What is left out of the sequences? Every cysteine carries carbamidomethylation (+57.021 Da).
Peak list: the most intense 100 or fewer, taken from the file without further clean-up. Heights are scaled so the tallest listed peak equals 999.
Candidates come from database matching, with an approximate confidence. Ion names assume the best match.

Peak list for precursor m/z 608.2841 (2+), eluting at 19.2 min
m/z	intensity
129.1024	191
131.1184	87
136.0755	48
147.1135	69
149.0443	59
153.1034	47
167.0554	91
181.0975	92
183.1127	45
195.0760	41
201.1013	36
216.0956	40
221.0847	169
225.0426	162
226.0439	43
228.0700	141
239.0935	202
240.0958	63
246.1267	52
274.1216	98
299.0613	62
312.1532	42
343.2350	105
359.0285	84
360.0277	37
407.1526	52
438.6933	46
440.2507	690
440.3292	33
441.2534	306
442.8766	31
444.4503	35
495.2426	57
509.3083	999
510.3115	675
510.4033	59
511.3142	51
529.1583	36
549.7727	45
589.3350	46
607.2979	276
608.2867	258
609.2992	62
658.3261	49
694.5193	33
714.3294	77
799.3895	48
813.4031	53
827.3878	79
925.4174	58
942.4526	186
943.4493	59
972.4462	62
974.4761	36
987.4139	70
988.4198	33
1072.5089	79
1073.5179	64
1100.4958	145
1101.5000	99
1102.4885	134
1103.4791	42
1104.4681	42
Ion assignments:
a2: 246.13
b2: 274.12
parent++: 608.29
b5: 658.33
y6: 714.33
y7: 813.40
y8-NH3: 925.42
y8: 942.45
y8 M+1: 943.45
b8: 972.45
a9: 1072.51
a9 M+1: 1073.52
b9: 1100.50
b9 M+1: 1101.50
y9: 1102.49
Suggested sequence: ICEVRPCGQP (99%)
Monoisotopic mass: 1214.5536 Da
From protein: CCN family member 1 (CCN1, O00622)
Protein positions: 266-275
Taxon: Homo sapiens
Precursor neutral mass: 1214.554 Da
Termini: one end was not made by the enzyme

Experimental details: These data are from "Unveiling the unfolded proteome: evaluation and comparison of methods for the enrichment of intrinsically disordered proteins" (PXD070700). Source species: Homo sapiens. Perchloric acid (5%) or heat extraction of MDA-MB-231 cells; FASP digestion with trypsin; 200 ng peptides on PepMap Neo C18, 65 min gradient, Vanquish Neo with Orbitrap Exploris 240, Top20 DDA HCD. Sample details: strain: MDA-MB-231; material: cells; health: breast adenocarcinoma; medium: DMEM with 10% fetal bovine serum; extract: perchloric acid extraction (5%). For digestion, trypsin was used. Setup: Orbitrap Exploris 240, HCD.